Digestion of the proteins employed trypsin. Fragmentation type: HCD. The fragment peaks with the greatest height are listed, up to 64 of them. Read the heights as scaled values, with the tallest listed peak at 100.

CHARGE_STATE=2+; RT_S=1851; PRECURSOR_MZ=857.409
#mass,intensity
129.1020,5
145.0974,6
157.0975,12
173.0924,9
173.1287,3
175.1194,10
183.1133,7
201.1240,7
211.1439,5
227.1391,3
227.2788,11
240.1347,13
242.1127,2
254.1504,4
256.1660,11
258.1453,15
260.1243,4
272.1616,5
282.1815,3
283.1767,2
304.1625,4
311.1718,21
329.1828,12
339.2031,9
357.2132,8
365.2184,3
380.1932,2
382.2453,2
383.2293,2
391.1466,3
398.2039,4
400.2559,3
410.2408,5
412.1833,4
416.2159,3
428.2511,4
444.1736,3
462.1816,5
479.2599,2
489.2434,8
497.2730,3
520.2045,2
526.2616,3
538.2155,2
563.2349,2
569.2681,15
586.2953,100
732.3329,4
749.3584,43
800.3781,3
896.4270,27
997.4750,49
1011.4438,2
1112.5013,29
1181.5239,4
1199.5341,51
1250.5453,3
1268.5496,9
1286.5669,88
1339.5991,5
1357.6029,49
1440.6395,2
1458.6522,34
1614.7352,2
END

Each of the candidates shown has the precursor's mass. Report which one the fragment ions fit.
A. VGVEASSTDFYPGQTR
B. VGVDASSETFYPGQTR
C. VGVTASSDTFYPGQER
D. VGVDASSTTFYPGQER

Candidate C, VGVTASSDTFYPGQER. Totals of matched b and y ions: 5 for A, 5 for B, 17 for C and 11 for D.

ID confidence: secure
Interpreted peaks: y1 +R 175.12; y2 +E 304.16; y4 +GQ 489.24; y5 +P 586.30; y6 +Y 749.36; y7 +F 896.43; y8 +T 997.48; y9 +D 1112.50; y10 +S 1199.53; y11 +S 1286.57; y12 +A 1357.60; y13 +T 1458.65; y15 +GV 1614.74; b2 +VG 157.10; b3 +V 256.17; b4 +T 357.21; b5 +A 428.25; y5-NH3 569.27; y6-NH3 732.33; y10-H2O 1181.52; y11-H2O 1268.55; y12-H2O 1339.60; y13-H2O 1440.64; b4-H2O 339.20; b5-H2O 410.24; b6-H2O 497.27; b9-H2O 800.38; a2 129.10; a5 400.26; TA-CO internal 145.10; TA internal 173.09; VT-CO internal 173.13; VT-H2O internal 183.11; VT internal 201.12; GVT-H2O internal 240.13; TAS-H2O internal 242.11; VTA-H2O internal 254.15; GVT internal 258.15; TAS internal 260.12; VTA internal 272.16; GVTA internal 329.18; SSDT internal 391.15; PGQE internal 412.18